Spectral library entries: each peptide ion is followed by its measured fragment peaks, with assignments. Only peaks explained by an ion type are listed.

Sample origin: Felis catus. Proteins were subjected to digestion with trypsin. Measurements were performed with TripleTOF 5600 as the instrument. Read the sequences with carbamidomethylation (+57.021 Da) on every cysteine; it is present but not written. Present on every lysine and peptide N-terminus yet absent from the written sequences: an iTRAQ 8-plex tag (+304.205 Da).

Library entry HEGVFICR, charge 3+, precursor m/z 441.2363
880.42 / 15 "y7+"
751.38 / 8 "y6+"
628.34 / 15 "b3+"
595.29 / 39 "y4+"
571.31 / 11 "b2+"
543.31 / 8 "a2+"
448.24 / 16 "y3+"
414.27 / 15 "a1+"
335.15 / 10 "y2+"
318.12 / 35 "y2-NH3+"
304.17 / 8 "internal-GVF"
286.14 / 11 "internal-EGV"
187.07 / 9 "internal-EG"
175.12 / 25 "y1+"
157.10 / 7 "internal-GV"
133.04 / 9 "imm. C(cam)"
110.07 / 100 "imm. H"
102.05 / 6 "imm. E"
Chance of being right: 0.99

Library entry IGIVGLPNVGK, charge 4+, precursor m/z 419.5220
857.56 / 8 "b6+"
744.50 / 42 "b5+"
687.48 / 10 "b4+"
607.42 / 12 "y3+"
588.40 / 63 "b3+"
560.41 / 24 "a3+"
508.34 / 67 "y2+"
475.32 / 100 "b2+"
451.32 / 48 "y1+"
390.30 / 15 "a1+"
311.17 / 10 "internal-PNV"
305.21 / 47 "whole tag"
Chance of being right: 0.99

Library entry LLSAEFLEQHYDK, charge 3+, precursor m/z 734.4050
1335.75 / 36 "b9+"
1207.70 / 57 "b8+"
1078.63 / 43 "b7+"
977.49 / 50 "y5-NH3+"
965.55 / 62 "b6+"
866.46 / 69 "y4+"
818.50 / 43 "b5+"
729.40 / 82 "y3+"
689.45 / 42 "b4+"
566.33 / 53 "y2+"
531.38 / 50 "b2+"
451.31 / 96 "y1+"
418.30 / 100 "b1+"
305.21 / 50 "whole tag"
110.07 / 97 "imm. H"
Chance of being right: 0.99